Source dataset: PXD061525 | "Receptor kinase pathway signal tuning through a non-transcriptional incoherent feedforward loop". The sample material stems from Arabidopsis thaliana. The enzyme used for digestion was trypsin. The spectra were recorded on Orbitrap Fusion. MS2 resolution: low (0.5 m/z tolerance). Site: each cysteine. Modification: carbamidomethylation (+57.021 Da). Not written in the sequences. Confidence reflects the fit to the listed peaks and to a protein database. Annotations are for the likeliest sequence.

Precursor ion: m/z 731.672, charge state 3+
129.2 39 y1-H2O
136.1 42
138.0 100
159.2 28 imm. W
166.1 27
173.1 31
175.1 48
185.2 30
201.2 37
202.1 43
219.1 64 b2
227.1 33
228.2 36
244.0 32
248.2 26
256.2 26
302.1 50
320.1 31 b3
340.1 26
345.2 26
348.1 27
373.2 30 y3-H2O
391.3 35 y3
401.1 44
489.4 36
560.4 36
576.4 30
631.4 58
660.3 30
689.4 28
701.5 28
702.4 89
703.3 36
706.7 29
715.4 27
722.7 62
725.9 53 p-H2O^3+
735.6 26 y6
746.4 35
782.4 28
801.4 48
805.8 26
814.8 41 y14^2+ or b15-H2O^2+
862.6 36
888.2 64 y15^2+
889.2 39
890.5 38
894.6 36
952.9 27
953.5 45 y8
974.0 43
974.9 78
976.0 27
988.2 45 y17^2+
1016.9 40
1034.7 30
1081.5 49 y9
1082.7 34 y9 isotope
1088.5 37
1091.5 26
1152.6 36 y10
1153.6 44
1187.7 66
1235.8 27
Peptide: AM[Oxidation]TVFWSAMAQSMTSRPM[Oxidation]K [probable, 95%]
Mods: oxidation on M2 and oxidation on M18
Chemical formula: C93H149N25O28S4
Calculated monoisotopic mass: 2191.9887 Da
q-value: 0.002
Measured neutral mass: 2191.994 Da